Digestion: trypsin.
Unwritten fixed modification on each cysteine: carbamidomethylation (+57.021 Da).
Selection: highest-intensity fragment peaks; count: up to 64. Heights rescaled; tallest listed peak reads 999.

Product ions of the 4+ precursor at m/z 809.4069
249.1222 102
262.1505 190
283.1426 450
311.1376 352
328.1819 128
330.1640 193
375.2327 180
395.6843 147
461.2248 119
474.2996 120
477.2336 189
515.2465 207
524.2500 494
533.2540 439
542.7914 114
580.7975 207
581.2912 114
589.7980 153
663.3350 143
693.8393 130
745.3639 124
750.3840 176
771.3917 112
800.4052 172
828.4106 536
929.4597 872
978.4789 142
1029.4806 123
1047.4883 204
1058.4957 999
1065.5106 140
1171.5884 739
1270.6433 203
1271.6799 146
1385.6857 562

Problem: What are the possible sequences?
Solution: EHRQEAGLGSLFYFTLDVLETGCHVLSR [firm]

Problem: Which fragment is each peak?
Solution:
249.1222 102 FT internal
262.1505 190 y(2)+
283.1426 450 FY-CO internal
311.1376 352 FY internal
328.1819 128 none
330.1640 193 TLD internal
375.2327 180 y(3)+
395.6843 147 b(7)-H2O++
461.2248 119 b(8)++
474.2996 120 y(4)+
477.2336 189 FTLD internal
515.2465 207 none
524.2500 494 b(10)-H2O++
533.2540 439 b(10)++
542.7914 114 none
580.7975 207 b(11)-H2O++
581.2912 114 b(11)-NH3++
589.7980 153 b(11)++
663.3350 143 b(12)++
693.8393 130 none
745.3639 124 none
750.3840 176 none
771.3917 112 y(6)+
800.4052 172 y(14)++
828.4106 536 y(7)+
929.4597 872 y(8)+
978.4789 142 b(9)+
1029.4806 123 none
1047.4883 204 b(10)-H2O+
1058.4957 999 y(9)+
1065.5106 140 b(10)+
1171.5884 739 y(10)+
1270.6433 203 y(11)+
1271.6799 146 none
1385.6857 562 y(12)+

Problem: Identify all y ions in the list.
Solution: y2, y3, y4, y6, y7, y8, y9, y10, y11, y12 and y14.